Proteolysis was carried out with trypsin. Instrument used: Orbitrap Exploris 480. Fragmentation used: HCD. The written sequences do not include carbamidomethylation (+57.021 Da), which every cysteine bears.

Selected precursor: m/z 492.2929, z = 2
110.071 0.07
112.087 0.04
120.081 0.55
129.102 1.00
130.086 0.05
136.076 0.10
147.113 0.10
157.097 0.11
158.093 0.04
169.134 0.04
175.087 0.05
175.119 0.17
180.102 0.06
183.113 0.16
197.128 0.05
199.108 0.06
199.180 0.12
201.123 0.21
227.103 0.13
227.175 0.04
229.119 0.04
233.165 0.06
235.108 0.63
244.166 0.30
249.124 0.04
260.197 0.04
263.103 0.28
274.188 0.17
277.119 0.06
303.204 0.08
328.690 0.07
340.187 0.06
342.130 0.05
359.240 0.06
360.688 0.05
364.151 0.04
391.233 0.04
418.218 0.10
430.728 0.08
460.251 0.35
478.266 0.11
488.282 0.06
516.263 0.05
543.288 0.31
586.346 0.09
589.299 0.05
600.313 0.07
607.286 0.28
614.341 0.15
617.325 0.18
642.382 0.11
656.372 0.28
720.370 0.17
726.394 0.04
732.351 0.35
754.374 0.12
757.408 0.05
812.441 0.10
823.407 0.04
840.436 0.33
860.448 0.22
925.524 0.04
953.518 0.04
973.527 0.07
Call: ILDPEIVGK, 0.90
Modified residues: none
Formula: C45H78N10O14
Calculated mass: 982.5699 Da
Precursor error: +1.4 ppm
Intensity explained: 17%
Cleavages seen: 4 of 8
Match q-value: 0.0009
Annotated peaks:
m/z 129.102: y1-18
m/z 130.086: y1-17
m/z 147.113: y1
m/z 199.180: a2
m/z 227.175: b2
m/z 303.204: y3
m/z 642.382: y6
m/z 757.408: y7